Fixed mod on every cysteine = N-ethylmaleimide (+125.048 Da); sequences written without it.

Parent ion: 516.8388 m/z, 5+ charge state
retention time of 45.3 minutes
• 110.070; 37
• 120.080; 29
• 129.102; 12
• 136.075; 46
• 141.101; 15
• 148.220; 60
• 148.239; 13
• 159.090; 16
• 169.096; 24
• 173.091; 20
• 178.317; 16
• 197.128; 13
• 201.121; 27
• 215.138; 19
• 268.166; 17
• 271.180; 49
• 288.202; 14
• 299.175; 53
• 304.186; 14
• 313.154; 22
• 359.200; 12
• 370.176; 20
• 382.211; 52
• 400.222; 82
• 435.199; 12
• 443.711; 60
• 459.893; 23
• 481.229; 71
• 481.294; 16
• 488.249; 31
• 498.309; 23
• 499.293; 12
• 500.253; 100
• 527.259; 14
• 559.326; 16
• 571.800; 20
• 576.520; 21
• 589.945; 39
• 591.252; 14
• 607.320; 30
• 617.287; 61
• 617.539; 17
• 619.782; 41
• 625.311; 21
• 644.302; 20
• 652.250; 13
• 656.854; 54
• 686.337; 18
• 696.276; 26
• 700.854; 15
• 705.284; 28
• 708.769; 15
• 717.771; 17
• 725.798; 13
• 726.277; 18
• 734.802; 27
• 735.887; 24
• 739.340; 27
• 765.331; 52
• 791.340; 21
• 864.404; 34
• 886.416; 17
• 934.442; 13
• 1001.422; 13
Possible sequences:
1. NYRESYGMHASN[+0.9840]GILFNHESPR 70%
2. N[+0.9840]YRESYGMHASNGILFNHESPR 20%
These differ only in where the modification sits.
Observed mass: 2579.158 Da
Assigned peaks (first sequence):
- y3 +SPR, 359.200
- y4 +E, 488.249
- y5 +H, 625.311
- y5^2, 313.154
- y6 +N, 739.340
- y6^2, 370.176
- y7 +F, 886.416
- y7^2, 443.711
- y8^2 +L, 500.253
- y12^2, 686.337
- y14^3 +HA, 527.259
- y16^3 +GM, 589.945
- y17^3 +Y, 644.302
- b8, 1001.422
- b13^2, 734.802
- b14^2 +I, 791.340
- y7-NH3^2, 435.199
- b13-H2O^2, 725.798
- b13-NH3^2, 726.277
- imm. H, 110.070
- imm. F, 120.080
- imm. Y, 136.075

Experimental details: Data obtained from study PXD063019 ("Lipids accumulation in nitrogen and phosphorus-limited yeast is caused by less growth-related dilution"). Organisms in this study: Yarrowia lipolytica and Rhodotorula toruloides. The sample: strain: IFO0880; material: cells; method: label-free data-dependent acquisition, Orbitrap Fusion Lumos. The peptides result from digestion with trypsin. The spectra were recorded with HCD fragmentation.